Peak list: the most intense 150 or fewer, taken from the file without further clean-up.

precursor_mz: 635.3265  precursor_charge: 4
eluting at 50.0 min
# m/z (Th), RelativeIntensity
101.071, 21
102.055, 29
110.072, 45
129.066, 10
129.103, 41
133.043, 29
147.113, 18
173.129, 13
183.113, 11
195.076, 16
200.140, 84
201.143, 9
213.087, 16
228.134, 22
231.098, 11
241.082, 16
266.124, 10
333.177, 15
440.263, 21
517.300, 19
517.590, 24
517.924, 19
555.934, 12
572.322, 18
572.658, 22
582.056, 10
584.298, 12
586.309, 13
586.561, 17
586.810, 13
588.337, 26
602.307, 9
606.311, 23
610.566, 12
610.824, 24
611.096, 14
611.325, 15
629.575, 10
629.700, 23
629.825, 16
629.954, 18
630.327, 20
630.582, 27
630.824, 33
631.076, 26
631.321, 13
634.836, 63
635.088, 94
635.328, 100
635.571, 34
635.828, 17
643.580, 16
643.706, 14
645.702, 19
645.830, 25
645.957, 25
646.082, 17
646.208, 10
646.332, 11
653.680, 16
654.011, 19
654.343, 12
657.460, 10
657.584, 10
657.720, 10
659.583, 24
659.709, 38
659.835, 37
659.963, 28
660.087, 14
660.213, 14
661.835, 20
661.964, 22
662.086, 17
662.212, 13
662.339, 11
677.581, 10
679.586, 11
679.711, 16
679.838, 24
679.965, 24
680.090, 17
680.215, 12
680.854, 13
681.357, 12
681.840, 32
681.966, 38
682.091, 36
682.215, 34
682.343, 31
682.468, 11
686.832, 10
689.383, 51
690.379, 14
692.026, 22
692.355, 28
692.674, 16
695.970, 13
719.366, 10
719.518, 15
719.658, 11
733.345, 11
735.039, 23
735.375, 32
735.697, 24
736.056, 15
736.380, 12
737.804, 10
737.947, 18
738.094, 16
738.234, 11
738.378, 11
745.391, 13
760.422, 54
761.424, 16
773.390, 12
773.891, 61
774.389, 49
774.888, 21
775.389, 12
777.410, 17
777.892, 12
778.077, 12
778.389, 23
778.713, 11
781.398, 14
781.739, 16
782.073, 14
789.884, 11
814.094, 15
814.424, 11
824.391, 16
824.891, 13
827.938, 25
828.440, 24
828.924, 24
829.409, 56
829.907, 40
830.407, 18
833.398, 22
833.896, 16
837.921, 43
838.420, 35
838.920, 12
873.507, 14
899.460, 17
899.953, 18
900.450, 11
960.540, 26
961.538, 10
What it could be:
* HQEENKGNDKPSTISLATAAIADK: 0.90
Modifications: none | Molecular formula: C106H176N32O40 | Theoretical neutral mass: 2537.2722 Da | Precursor error: +1.9 ppm | Share of listed intensity explained: 20% | Precursor neutral mass: 2537.277 Da | Order taken from the database: H1-Q2, E3-T13, A20-I21, A22-D23
Fragment ions: precursor⁴⁺ = 635.328, y8 = 760.422, y7 = 689.383, imm(H) = 110.072, y1-H2O = 129.103, precursor-H2O⁴⁺ = 630.824, imm(E) = 102.055, y10 = 960.540, y6 = 588.337, precursor-H2O⁴⁺ M+1 = 631.076, b15²⁺ = 833.398, imm(Q) = 101.071, y5 = 517.300, y1 = 147.113, b15-H2O²⁺ = 824.391, y8 M+1 = 761.424, b15²⁺ M+1 = 833.896, y3 = 333.177, y9 = 873.507, b15-H2O²⁺ M+1 = 824.891, b15³⁺ = 555.934, b14²⁺ = 789.884, b13²⁺ = 733.345, y10 M+1 = 961.538, b2 = 266.124

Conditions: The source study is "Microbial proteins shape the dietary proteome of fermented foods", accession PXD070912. Experimental condition: material: tempeh; extract: SDS lysate, S-Trap tryptic peptides. Cleavage enzyme: trypsin. Acquired on Orbitrap Exploris 480 with HCD.